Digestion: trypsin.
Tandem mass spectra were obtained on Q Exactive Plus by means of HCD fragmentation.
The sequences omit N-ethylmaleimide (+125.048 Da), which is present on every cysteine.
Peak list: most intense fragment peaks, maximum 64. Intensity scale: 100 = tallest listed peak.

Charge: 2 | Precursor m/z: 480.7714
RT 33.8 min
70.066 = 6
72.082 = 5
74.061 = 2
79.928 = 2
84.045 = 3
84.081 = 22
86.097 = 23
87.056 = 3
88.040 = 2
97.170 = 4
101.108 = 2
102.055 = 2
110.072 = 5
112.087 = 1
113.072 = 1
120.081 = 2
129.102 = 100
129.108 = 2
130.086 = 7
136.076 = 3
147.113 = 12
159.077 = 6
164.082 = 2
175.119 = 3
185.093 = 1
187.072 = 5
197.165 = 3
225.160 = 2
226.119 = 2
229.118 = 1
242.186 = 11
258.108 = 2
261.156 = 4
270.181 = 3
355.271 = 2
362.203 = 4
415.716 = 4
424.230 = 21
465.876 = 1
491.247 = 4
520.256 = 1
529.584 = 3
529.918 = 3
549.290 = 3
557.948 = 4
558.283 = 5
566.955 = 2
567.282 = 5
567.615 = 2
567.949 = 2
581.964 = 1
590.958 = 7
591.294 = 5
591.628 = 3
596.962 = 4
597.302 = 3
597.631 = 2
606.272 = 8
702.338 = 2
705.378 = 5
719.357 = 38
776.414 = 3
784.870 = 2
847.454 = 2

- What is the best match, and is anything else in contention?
  * LKLDETNK | 0.99

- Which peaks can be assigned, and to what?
  m/z 147.11: y1
m/z 261.16: y2
m/z 362.20: y3
m/z 491.25: y4
m/z 606.27: y5
m/z 719.36: y6
m/z 847.45: y7
m/z 424.23: y7^2
m/z 242.19: b2
m/z 355.27: b3
m/z 129.10: y1-H2O
m/z 130.09: y1-NH3
m/z 702.34: y6-NH3
m/z 415.72: y7-NH3^2
m/z 225.16: b2-NH3
m/z 74.06: imm T
m/z 84.05: imm E-H2O
m/z 84.08: imm K-NH3
m/z 86.10: imm L/I
m/z 87.06: imm N
m/z 88.04: imm D
m/z 101.11: imm K
m/z 102.06: imm E
Probable co-eluting peptide: DAAGVSEVSK (2+), giving b2 187.07, b3 258.11, y5 549.29, y7 705.38, y8 776.41